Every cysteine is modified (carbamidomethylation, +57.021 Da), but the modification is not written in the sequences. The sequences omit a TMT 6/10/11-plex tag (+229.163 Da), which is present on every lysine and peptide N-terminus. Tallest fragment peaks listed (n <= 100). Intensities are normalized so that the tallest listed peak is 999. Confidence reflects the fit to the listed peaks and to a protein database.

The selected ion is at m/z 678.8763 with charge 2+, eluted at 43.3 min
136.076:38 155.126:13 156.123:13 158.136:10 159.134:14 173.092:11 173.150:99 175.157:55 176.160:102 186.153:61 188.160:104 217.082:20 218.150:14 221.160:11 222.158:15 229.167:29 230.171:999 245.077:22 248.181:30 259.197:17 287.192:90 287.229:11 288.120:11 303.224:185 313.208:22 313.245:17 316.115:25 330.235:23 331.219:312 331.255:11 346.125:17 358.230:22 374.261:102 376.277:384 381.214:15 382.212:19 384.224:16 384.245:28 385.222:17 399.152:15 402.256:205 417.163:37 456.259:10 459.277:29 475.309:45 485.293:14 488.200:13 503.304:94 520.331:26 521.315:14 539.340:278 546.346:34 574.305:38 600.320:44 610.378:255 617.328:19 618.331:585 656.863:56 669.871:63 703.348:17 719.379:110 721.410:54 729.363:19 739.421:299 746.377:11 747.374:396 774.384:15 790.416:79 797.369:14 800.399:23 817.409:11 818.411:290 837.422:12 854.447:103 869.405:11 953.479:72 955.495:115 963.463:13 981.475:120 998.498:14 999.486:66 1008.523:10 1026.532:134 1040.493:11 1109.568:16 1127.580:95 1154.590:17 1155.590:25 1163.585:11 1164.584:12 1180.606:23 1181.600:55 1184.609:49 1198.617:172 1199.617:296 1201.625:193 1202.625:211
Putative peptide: TATDEAYK
Estimated confidence: confident, 99%
Runners-up: nothing close
Elemental formula: C54[13C]8H99N11[15N]2O20; Theoretical neutral mass: 1355.7338 Da; Precursor error: +3.1 ppm; Bond coverage: 7 of 7; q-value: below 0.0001; Protein: Spectrin alpha chain, non-erythrocytic 1 (Sptan1, P16546); Protein's organism: Mus musculus; Stretches of unproven order: none
Peak labels: y1 +K 376.277 | y2 +Y 539.340 | y3 +A 610.378 | y4 +E 739.421 | y5 +D 854.447 | y6 +T 955.495 | y7 +A 1026.532 | b1 +T 331.219 | b2 +A 402.256 | b3 +T 503.304 | b4 +D 618.331 | b5 +E 747.374 | b6 +A 818.411 | b7 +Y 981.475 | y4-H2O 721.410 | y5-NH3 837.422 | y7-H2O 1008.523 | b2-H2O 384.245 | b3-H2O 485.293 | b4-H2O 600.320 | b5-H2O 729.363 | b6-H2O 800.399 | b7-H2O 963.463 | a1 303.224 | a2 374.261 | a3 475.309 | a5 719.379 | a6 790.416 | a7 953.479 | precursor-H2O^2 669.871 | internal AT 173.092 | internal TD 217.082 | internal DE 245.077 | internal ATD 288.120 | internal DEA 316.115 | internal TDE 346.125 | internal ATDE 417.163 | imm Y 136.076 | cleaved tag 230.171

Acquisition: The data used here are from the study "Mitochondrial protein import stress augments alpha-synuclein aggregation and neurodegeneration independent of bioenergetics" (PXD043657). The biological material was derived from Mus musculus. The protease used was trypsin. These spectra were measured on Orbitrap Fusion Lumos.